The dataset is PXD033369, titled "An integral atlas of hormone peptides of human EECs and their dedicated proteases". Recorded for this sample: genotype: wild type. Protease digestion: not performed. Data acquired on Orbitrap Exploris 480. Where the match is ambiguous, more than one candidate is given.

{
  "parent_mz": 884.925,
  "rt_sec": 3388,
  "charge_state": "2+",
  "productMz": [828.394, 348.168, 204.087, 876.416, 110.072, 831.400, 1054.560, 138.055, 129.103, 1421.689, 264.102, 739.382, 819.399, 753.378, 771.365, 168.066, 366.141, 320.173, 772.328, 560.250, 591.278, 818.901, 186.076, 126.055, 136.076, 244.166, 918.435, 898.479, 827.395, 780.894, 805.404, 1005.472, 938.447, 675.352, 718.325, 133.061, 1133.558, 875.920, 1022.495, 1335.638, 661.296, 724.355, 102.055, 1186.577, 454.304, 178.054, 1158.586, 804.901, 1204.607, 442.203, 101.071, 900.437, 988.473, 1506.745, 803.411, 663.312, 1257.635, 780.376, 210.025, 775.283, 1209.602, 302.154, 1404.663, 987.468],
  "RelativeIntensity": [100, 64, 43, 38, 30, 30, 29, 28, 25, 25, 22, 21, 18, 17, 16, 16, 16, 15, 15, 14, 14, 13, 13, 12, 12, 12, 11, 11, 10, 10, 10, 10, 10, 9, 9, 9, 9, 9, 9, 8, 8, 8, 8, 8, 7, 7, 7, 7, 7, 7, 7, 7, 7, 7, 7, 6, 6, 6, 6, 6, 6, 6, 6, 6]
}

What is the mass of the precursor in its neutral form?
1767.835 Da = 2 × (m/z − 1.00728).

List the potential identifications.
{"[-17.0265]-QVHPDTGISSKAMGIMN": "99%"}

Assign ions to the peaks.
imm. Q = 101.071; imm. H = 110.072; y1 = 133.061; y2 = 264.102; int(MGI) = 302.154; a3 = 320.173; b3 = 348.168; b5 = 560.250; b6 = 661.296; b7 = 718.325; b15^2+ = 753.378; y15-NH3^2+ = 771.365; a8 = 803.411; b16^2+ = 818.901; b16^2+ isotope = 819.399; b8 = 831.400; p-H2O^2+ = 875.920; p-NH3^2+ = 876.416; b9-H2O = 900.437; b9 = 918.435; y9 = 938.447; b10-H2O = 987.468; b10-H2O isotope = 988.473; b10 = 1005.472; b11 = 1133.558; b12-H2O = 1186.577; b12 = 1204.607; y12 = 1209.602; b13 = 1335.638; y14-NH3 = 1404.663; y14 = 1421.689

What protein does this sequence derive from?
Histone H2B type 3-B (H2BC26, Q8N257), residues 48 to 64; the same sequence is also encoded elsewhere (other genes: 13).